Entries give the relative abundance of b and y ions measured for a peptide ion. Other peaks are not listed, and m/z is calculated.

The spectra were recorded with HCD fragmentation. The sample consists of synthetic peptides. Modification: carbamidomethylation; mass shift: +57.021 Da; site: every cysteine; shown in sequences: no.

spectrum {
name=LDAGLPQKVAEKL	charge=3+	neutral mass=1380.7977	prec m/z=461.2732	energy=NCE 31
456.779, 100 [y(8)^2]
912.551, 64 [y(8)]
634.864, 54 [y(12)^2]
229.118, 46 [b(2)]
577.351, 46 [y(11)^2]
541.832, 16 [y(10)^2]
260.197, 15 [y(2)]
357.177, 13 [b(4)]
460.277, 11 [y(4)]
559.345, 11 [y(5)]
513.321, 10 [y(9)^2]
687.440, 9 [y(6)]
132.102, 7 [y(1)]
625.859, 6 [b(12)^2]
300.155, 5 [b(3)]
389.239, 5 [y(3)]
815.499, 5 [y(7)]
408.253, 4 [y(7)^2]
461.771, 2 [b(9)^2]
1082.657, 2 [y(10)]
}

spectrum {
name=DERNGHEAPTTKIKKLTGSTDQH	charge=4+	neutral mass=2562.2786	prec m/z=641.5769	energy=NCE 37
419.676, 100 [b(7)^2]
156.077, 81 [y(1)]
355.154, 62 [b(6)^2]
455.194, 60 [b(8)^2]
709.301, 25 [b(6)]
745.311, 25 [y(7)]
838.344, 21 [b(7)]
909.381, 21 [b(8)]
644.263, 16 [y(6)]
827.960, 15 [y(15)^2]
858.395, 15 [y(8)]
572.242, 14 [b(5)]
284.135, 12 [y(2)]
986.490, 8 [y(9)]
399.162, 6 [y(3)]
552.309, 6 [y(15)^3]
668.816, 6 [b(12)^2]
760.724, 6 [b(21)^3]
587.242, 5 [y(5)]
728.910, 5 [y(13)^2]
500.210, 4 [y(4)]
1114.585, 4 [y(10)]
401.178, 3 [b(3)]
493.749, 3 [y(9)^2]
503.720, 3 [b(9)^2]
554.244, 3 [b(10)^2]
606.999, 3 [b(16)^3]
678.386, 3 [y(12)^2]
725.358, 3 [b(13)^2]
779.433, 3 [y(14)^2]
789.405, 3 [b(14)^2]
863.478, 3 [y(16)^2]
245.077, 2 [b(2)]
515.221, 2 [b(4)]
557.796, 2 [y(10)^2]
569.304, 2 [b(15)^3]
614.338, 2 [y(11)^2]
853.453, 2 [b(15)^2]
909.995, 2 [b(16)^2]
960.518, 2 [b(17)^2]
575.988, 1 [y(16)^3]
1227.669, 1 [y(11)]
}

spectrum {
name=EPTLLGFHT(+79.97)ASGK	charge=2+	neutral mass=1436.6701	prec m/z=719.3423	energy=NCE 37
884.366, 100 [y(8)]
147.113, 99 [y(1)]
204.134, 63 [y(2)]
362.203, 55 [y(4)]
997.450, 46 [y(9)]
291.166, 45 [y(3)]
328.150, 34 [b(3)]
227.103, 31 [b(2)]
441.234, 26 [b(4)]
}

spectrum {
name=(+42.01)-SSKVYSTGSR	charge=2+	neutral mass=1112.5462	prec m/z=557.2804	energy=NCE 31
670.315, 100 [y(6)]
769.384, 66 [y(7)]
507.252, 36 [y(5)]
444.245, 30 [b(4)]
492.759, 17 [y(9)^2]
449.243, 13 [y(8)^2]
345.177, 12 [b(3)]
420.220, 12 [y(4)]
319.172, 7 [y(3)]
607.309, 5 [b(5)]
175.119, 4 [y(1)]
897.479, 3 [y(8)]
984.511, 2 [y(9)]
262.151, 1 [y(2)]
}

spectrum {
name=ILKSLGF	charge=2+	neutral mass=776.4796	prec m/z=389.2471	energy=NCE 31
551.319, 100 [y(5)]
664.403, 68 [y(6)]
166.086, 51 [y(1)]
223.108, 40 [y(2)]
442.302, 17 [b(4)]
423.224, 11 [y(4)]
227.175, 9 [b(2)]
336.192, 8 [y(3)]
555.386, 3 [b(5)]
612.408, 3 [b(6)]
355.270, 2 [b(3)]
}

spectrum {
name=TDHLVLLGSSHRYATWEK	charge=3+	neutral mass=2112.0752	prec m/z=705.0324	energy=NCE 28
823.936, 100 [y(14)^2]
774.402, 68 [y(13)^2]
880.478, 68 [y(15)^2]
354.141, 52 [b(3)]
467.225, 32 [b(4)]
717.860, 30 [y(12)^2]
566.293, 26 [b(5)]
661.318, 21 [y(11)^2]
147.113, 13 [y(1)]
983.992, 11 [b(17)^2]
276.155, 9 [y(2)]
949.008, 9 [y(16)^2]
679.377, 8 [b(6)]
792.461, 5 [b(7)]
217.082, 3 [b(2)]
462.235, 3 [y(3)]
589.291, 3 [y(9)^2]
826.431, 3 [b(15)^2]
919.471, 3 [b(16)^2]
563.282, 2 [y(4)]
775.907, 2 [b(14)^2]
}

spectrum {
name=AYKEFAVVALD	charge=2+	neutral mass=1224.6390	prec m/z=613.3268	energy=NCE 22
490.266, 100 [b(9)^2]
979.525, 81 [b(9)]
247.129, 50 [y(2)]
454.747, 48 [b(8)^2]
809.419, 41 [b(7)]
908.488, 41 [b(8)]
417.234, 25 [y(4)]
318.166, 21 [y(3)]
546.808, 20 [b(10)^2]
710.351, 8 [b(6)]
639.314, 6 [b(5)]
405.213, 4 [b(7)^2]
516.303, 4 [y(5)]
991.546, 4 [y(9)]
235.108, 3 [b(2)]
587.340, 3 [y(6)]
134.045, 2 [y(1)]
363.203, 2 [b(3)]
492.245, 2 [b(4)]
1092.609, 2 [b(10)]
863.451, 1 [y(8)]
}

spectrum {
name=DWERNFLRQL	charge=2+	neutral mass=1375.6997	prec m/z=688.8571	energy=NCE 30
631.344, 100 [y(9)^2]
559.281, 16 [b(8)^2]
473.783, 12 [y(7)^2]
623.310, 7 [b(9)^2]
790.457, 7 [y(6)]
302.114, 6 [b(2)]
961.453, 6 [b(7)]
416.262, 4 [y(3)]
676.414, 3 [y(5)]
848.369, 3 [b(6)]
260.160, 2 [y(2)]
431.156, 2 [b(3)]
538.304, 2 [y(8)^2]
587.257, 2 [b(4)]
529.346, 1 [y(4)]
}

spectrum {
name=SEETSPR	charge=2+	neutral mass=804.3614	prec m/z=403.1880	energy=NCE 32
589.294, 100 [y(5)]
460.251, 56 [y(4)]
217.082, 39 [b(2)]
272.172, 23 [y(2)]
359.204, 19 [y(3)]
175.119, 12 [y(1)]
718.337, 5 [y(6)]
346.124, 2 [b(3)]
230.629, 1 [y(4)^2]
}

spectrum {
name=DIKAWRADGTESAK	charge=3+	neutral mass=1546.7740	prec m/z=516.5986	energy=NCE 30
660.339, 100 [y(12)^2]
596.291, 96 [y(11)^2]
147.113, 19 [y(1)]
560.773, 19 [y(10)^2]
229.118, 12 [b(2)]
305.182, 8 [y(3)]
592.294, 7 [y(6)]
665.823, 6 [b(12)^2]
218.150, 5 [y(2)]
622.307, 5 [b(11)^2]
428.250, 4 [b(4)]
467.733, 3 [y(9)^2]
478.751, 2 [b(8)^2]
701.341, 2 [b(13)^2]
778.358, 2 [y(8)]
357.213, 1 [b(3)]
421.238, 1 [b(7)^2]
}

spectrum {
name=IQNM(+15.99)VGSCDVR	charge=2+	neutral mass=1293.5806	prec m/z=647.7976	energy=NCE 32
693.298, 100 [y(6)]
274.187, 69 [y(2)]
1053.445, 52 [y(9)]
792.367, 49 [y(7)]
242.150, 33 [b(2)]
356.193, 16 [b(3)]
636.277, 14 [y(5)]
939.402, 13 [y(8)]
175.119, 11 [y(1)]
503.228, 8 [b(4)]
549.245, 7 [y(4)]
389.214, 4 [y(3)]
527.226, 3 [y(9)^2]
1181.504, 3 [y(10)]
470.205, 2 [y(8)^2]
591.255, 2 [y(10)^2]
602.297, 1 [b(5)]
1021.408, 1 [b(9)]
}